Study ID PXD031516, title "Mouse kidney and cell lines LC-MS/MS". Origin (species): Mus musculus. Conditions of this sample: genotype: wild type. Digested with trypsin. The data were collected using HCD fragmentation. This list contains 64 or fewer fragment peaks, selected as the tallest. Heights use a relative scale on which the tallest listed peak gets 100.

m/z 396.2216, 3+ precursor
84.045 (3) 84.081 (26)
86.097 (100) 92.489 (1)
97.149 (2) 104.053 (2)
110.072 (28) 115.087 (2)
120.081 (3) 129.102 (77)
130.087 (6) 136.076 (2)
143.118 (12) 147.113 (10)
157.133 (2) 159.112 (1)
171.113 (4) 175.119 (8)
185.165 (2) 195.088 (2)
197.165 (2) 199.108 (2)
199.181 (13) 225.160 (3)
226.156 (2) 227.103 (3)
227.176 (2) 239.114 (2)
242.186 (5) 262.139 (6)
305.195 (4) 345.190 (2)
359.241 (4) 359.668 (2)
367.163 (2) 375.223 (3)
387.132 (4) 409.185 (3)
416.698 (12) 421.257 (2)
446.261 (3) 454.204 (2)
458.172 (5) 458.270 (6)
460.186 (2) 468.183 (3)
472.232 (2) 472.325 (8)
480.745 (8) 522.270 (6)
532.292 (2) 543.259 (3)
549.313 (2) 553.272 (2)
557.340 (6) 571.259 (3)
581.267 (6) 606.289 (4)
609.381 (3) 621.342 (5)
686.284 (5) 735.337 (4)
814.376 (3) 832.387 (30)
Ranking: {"LLKPEC[+57.0215]ALDK": "firm"}
Mods: carbamidomethylation on C6 | Chemical formula: C52H91N13O16S | Monoisotopic mass: 1185.6427 Da | Intensity explained: 69% | Bonds covered: 8 of 9 | Order not shown by the fragments: none
Peak annotations: 84.045 is E-H2O immonium | 84.081 is K-NH3 immonium | 86.097 is L/I immonium | 129.102 is y1-H2O | 130.087 is y1-NH3 | 147.113 is y1 | 199.108 is int(PE-CO) | 199.181 is a2 | 226.156 is int(KP) | 227.103 is int(PE) | 227.176 is b2 | 242.186 is int(LK) | 262.139 is y2 | 375.223 is y3 | 387.132 is int(PEC[+57.0215]) | 416.698 is y7^2+ | 446.261 is y4 | 458.172 is int(PEC[+57.0215]A) | 460.186 is int(C[+57.0215]ALD) | 472.232 is y8-NH3^2+ | 480.745 is y8^2+ | 606.289 is y5 | 686.284 is int(PEC[+57.0215]ALD) | 735.337 is y6 | 814.376 is y7-H2O | 832.387 is y7
Looks chimeric with: HGDSALHLALR [z=3] - 175.119 is y1 | 195.088 is b2 | 359.241 is y3 | 468.183 is b5 | 472.325 is y4 | 581.267 is b6 | 609.381 is y5